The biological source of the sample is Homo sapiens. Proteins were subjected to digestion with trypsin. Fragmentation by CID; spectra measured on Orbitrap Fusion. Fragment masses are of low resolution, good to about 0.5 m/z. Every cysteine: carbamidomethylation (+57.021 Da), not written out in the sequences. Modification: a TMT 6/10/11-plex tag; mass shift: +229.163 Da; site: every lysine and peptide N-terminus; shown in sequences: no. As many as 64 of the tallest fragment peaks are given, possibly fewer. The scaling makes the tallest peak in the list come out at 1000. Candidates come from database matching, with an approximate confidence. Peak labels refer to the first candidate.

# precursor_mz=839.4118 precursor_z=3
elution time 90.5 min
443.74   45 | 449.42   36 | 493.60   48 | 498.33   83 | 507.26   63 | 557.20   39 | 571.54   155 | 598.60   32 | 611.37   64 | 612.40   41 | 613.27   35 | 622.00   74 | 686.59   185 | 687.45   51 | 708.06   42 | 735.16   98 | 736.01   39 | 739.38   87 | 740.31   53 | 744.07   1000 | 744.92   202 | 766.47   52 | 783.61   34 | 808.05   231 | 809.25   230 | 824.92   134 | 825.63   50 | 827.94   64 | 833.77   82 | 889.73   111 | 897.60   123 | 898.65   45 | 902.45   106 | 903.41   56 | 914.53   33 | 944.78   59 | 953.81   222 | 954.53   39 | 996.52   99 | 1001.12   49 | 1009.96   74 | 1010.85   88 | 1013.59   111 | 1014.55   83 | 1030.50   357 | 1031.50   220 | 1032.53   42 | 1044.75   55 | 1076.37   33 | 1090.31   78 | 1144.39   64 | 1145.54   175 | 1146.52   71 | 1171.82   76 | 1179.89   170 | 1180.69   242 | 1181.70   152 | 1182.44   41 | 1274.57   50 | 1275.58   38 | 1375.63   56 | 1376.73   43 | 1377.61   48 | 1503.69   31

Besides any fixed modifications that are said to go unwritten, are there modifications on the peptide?
No, there is none to report.

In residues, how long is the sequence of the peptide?
The peptide has 18 residues.

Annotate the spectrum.
498.33 (y3+ +CYR), 611.37 (y4+ +L), 739.38 (y5+ +Q), 902.45 (y6+ +Y), 1030.50 (y7+ +Q), 1145.54 (y8+ +D), 1274.57 (y9+ +E), 1375.63 (y10+ +T), 1503.69 (y11+ +Q), 783.61 (b5+), 914.53 (b6+ +M), 1013.59 (b7+ +V), 571.54 (b8++ +Q), 622.00 (b9++ +T), 686.59 (b10++ +E), 744.07 (b11++ +D), 808.05 (b12++ +Q), 889.73 (b13++ +Y), 953.81 (b14++ +Q), 1009.96 (b15++ +L), 1171.82 (b17++ +CY), 766.47 (b5-NH3+), 897.60 (b6-NH3+), 996.52 (b7-NH3+), 735.16 (b11-H2O++), 1001.12 (b15-H2O++), 833.77 (prec-H2O+++), 740.31 (y5+ M+1), 898.65 (b6-NH3+ M+1), 903.41 (y6+ M+1), 1014.55 (b7+ M+1), 1031.50 (y7+ M+1), 1146.52 (y8+ M+1), 1275.58 (y9+ M+1), 1376.73 (y10+ M+1)

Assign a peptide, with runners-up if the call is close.
1) TQRPAMVQTEDQYQLCYR	99%

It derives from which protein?
Receptor-type tyrosine-protein phosphatase F (PTPRF, P10586), residues 1876 to 1893.

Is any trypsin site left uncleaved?
None.